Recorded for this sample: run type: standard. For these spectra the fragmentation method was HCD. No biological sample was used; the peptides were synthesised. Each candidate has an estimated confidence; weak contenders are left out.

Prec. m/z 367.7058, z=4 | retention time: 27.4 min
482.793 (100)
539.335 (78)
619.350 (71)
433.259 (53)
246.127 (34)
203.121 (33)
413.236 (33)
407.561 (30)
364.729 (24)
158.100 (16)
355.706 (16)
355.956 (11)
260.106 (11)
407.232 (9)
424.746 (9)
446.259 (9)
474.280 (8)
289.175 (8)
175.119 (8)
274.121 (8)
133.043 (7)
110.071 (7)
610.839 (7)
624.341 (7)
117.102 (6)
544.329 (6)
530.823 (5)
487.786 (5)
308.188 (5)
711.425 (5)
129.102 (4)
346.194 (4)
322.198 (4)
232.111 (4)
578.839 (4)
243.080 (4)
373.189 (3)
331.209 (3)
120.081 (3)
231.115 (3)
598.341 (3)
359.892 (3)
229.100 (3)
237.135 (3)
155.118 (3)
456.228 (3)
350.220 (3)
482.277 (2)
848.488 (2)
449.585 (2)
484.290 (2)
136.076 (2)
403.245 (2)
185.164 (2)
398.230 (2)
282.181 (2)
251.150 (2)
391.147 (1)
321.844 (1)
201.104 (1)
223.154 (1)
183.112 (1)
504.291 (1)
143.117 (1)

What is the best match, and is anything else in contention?
MVC[+57.0215]IVHLQRGVR (secure)

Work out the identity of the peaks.
175.119	y1 +R
331.209	y3 +GV
308.188	y5^2+ +QR
364.729	y6^2+ +L
433.259	y7^2+ +H
289.175	y7^3+
482.793	y8^2+ +V
322.198	y8^3+
539.335	y9^2+ +I
359.892	y9^3+
619.350	y10^2+ +C[+57.0215]
413.236	y10^3+
446.259	y11^3+ +V
231.115	b2 +MV
391.147	b3 +C[+57.0215]
598.341	y5-NH3
711.425	y6-NH3
848.488	y7-NH3
424.746	y7-NH3^2+
474.280	y8-NH3^2+
530.823	y9-NH3^2+
610.839	y10-NH3^2+
203.121	a2
223.154	int(HL-CO)
232.111	int(VC[+57.0215]-CO)
237.135	int(VH)
246.127	int(C[+57.0215]I-CO)
251.150	int(HL)
260.106	int(VC[+57.0215])
274.121	int(C[+57.0215]I)
350.220	int(IVH)
373.189	int(VC[+57.0215]I)
110.071	H immonium
133.043	C(cam) immonium

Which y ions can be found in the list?
y1, y3, y5, y6, y7, y8, y9, y10 and y11.